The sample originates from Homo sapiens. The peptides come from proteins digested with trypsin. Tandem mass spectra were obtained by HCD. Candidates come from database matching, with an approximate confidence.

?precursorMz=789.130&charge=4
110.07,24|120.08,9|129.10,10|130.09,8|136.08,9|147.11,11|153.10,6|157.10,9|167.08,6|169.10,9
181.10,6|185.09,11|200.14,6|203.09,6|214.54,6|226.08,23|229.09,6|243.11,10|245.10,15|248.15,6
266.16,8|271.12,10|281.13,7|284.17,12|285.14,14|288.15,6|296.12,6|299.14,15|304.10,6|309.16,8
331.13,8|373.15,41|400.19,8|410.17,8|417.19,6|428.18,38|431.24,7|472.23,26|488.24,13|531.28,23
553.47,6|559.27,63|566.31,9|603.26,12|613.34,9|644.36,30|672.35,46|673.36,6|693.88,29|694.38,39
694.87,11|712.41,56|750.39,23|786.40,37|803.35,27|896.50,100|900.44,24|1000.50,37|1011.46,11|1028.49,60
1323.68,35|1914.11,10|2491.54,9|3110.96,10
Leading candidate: MREAALNNQPMQVM[+15.9949]AEPSNEPSPALFHK, 0.50; else MREAALNNQPM[+15.9949]QVMAEPSNEPSPALFHK, 0.50
These differ only in where the modification sits.
Protein's organism: Homo sapiens
Precursor neutral mass: 3152.491 Da
Explained peaks for the first candidate:
  110.07 imm H
  120.08 imm F
  129.10 y1-H2O
  130.09 y1-NH3
  147.11 y1
  157.10 internal PS-CO
  167.08 internal PS-H2O
  169.10 internal PA
  185.09 internal PS
  229.09 internal NN
  243.11 internal NQ
  266.16 y2-H2O
  271.12 b2-NH3
  281.13 internal PSN-H2O
  284.17 y2
  285.14 internal FH
  288.15 b2
  299.14 internal PSN
  331.13 internal SNE
  417.19 b3
  428.18 internal EPSN
  431.24 y3
  488.24 b4
  531.28 a5
  559.27 b5
  566.31 internal PALFH
  603.26 internal PMQVM[+15.9949]
  613.34 internal PSPALF
  644.36 a6
  672.35 b6
  712.41 y6
  786.40 b7
  896.50 y8
  900.44 b8
  1000.50 a9
  1028.49 b9
  1323.68 y12